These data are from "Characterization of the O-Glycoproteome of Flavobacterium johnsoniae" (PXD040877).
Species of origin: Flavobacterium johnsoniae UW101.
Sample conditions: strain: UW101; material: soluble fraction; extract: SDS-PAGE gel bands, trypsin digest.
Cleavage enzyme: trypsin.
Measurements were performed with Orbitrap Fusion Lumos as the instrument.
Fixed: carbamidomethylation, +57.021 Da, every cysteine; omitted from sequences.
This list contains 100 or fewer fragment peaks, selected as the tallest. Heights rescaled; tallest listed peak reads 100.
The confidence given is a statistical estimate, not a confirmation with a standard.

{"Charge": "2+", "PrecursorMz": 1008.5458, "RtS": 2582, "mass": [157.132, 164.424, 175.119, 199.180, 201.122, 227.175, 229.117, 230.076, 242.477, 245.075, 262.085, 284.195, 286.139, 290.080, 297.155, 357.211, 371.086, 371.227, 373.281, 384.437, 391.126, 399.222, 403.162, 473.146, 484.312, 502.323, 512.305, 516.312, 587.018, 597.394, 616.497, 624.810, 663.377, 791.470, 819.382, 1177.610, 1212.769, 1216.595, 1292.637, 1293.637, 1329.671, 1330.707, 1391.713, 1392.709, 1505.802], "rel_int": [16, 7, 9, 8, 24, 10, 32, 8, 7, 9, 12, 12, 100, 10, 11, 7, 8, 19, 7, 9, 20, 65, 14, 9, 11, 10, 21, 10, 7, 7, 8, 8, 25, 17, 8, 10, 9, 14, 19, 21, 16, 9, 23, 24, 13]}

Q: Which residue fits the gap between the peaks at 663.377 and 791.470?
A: Observed 128.093, residue mass 128.095, matched to lysine (K).

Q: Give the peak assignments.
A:
| m/z | ion |
|---|---|
| 199.180 | internal LL-CO |
| 201.122 | a2 |
| 227.175 | internal LL |
| 229.117 | b2 |
| 245.075 | internal DE |
| 284.195 | internal LGL |
| 286.139 | b3 |
| 371.227 | a4 |
| 399.222 | b4 |
| 484.312 | a5 |
| 512.305 | b5 |
| 516.312 | y5 |
| 663.377 | y6 |
| 791.470 | y7 |
| 1177.610 | y10 |
| 1292.637 | y11 |
| 1293.637 | y11 13C |
| 1391.713 | y12 |
| 1392.709 | y12 13C |

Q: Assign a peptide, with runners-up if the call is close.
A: DLGLLIVDEEQKFGVNVK
Confidence: 99%

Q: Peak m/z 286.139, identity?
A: The annotation at m/z 286.139 is b3, which stands for the first 3 residues (DLG), charge 1+.

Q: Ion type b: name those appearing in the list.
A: b2, b3, b4 and b5.

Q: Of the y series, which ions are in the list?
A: y5, y6, y7, y10, y11 and y12.